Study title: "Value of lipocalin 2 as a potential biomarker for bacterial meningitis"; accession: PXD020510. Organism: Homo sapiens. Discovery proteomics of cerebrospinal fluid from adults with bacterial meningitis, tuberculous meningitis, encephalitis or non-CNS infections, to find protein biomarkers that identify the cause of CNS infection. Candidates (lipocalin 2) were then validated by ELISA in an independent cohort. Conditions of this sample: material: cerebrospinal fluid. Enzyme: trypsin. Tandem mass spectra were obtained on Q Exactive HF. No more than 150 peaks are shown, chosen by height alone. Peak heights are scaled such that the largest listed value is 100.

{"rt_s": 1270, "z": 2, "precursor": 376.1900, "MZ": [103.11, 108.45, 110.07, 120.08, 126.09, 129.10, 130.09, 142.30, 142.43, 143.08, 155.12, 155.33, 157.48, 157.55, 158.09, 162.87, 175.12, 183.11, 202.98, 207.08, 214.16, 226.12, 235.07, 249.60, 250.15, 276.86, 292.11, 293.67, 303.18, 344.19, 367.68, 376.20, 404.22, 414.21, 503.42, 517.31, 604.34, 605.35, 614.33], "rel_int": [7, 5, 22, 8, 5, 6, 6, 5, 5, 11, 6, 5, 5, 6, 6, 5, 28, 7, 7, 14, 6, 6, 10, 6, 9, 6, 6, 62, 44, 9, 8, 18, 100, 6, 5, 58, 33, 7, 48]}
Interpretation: M(ox)SLTGAR (confidence 0.90)
Mods: oxidation on M1
Elemental formula: C29H54N10O11S
Calculated monoisotopic mass: 750.3694 Da
Precursor mass error: -5.3 ppm
Intensity explained: 63%
Bond coverage: 5 of 6
Taxon: Homo sapiens
Neutral mass: 750.365 Da
Order not shown by the fragments: G5-A6
Peaks accounted for: y1-NH3 158.09 | y1 175.12 | a2 207.08 | b2 235.07 | y5-H2O++ 250.15 | y6-H2O++ 293.67 | y3 303.18 | parent-CH4SO++ 344.19 | parent-NH3++ 367.68 | y4 404.22 | y5 517.31 | y6 604.34 | y6 iso1 605.35